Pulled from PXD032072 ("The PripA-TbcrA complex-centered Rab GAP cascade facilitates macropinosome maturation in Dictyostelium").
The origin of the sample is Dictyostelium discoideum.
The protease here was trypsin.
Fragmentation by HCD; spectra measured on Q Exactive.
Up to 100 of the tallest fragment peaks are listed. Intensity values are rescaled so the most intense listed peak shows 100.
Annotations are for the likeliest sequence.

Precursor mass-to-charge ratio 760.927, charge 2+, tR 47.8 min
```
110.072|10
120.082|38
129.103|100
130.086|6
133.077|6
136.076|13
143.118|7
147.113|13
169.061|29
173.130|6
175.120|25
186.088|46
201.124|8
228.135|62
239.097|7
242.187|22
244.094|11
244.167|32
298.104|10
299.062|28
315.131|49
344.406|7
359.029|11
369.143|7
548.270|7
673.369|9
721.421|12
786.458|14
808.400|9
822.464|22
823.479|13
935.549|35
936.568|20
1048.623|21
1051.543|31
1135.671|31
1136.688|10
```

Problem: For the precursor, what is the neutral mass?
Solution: It comes to 1519.839 Da, via (m/z − 1.00728) × 2.

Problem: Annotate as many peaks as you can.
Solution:
147.11  y1
721.42  y6
822.46  y7
935.55  y8
1048.62  y9
1135.67  y10
186.09  b2
315.13  b3
129.10  y1-18
130.09  y1-17
169.06  b2-17
298.10  b3-17
369.14  b4-17
173.13  SL-28 internal
201.12  SL internal
242.19  LK internal
244.09  NE internal
120.08  imm. F

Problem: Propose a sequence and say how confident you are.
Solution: ANEASLLTFADLKK
Confidence: very high

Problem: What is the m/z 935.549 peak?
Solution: The ion y8 gives the peak at m/z 935.549; it corresponds to the last 8 residues (LTFADLKK), charge 1+.